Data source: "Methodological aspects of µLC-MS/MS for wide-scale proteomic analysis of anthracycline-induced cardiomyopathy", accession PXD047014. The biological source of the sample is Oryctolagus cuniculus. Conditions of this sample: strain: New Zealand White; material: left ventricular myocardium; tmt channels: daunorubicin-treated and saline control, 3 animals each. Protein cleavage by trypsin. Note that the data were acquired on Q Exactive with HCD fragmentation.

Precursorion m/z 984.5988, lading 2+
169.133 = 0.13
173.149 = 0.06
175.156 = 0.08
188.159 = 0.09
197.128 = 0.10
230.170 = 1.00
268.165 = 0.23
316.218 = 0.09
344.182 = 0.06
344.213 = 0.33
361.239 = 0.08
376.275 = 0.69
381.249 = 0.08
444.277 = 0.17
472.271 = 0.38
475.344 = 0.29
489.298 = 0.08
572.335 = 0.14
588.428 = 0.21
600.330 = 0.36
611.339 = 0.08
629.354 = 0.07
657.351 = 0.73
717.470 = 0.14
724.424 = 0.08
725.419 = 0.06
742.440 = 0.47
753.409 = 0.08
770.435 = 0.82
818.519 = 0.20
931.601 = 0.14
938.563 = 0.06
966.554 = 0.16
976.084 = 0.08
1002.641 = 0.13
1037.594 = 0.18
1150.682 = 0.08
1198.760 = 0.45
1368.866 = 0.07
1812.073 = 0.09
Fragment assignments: y1 (376.28); y2 (475.34); y3 (588.43); y4 (717.47); y5 (818.52); y6 (931.60); y7 (1002.64); y9 (1198.76); y11 (1368.87); b1 (344.21); b2 (472.27); b3 (600.33); b4 (657.35); b5 (770.44); b7 (966.55); b8 (1037.59); b9 (1150.68); b5-NH3 (753.41); a1 (316.22); a2 (444.28); a3 (572.34); a4 (629.35); a5 (742.44); a7 (938.56); parent-NH3^2 (976.08); internal PV-CO (169.13); internal PV (197.13); internal GLP (268.17); internal LTE (344.18); internal LPVA (381.25); internal PVALTE (611.34); whole tag (230.17)
First choice: [TMT6plex]-NQQGLPVALTELVK[TMT6plex] [almost certain]
Molecular formula: C83[13C]8H156N20[15N]2O25
Matched intensity: 93%
Protein: Reticulon (RTN4, G1T2I5)
Order not fixed by the main ion series: P6-V7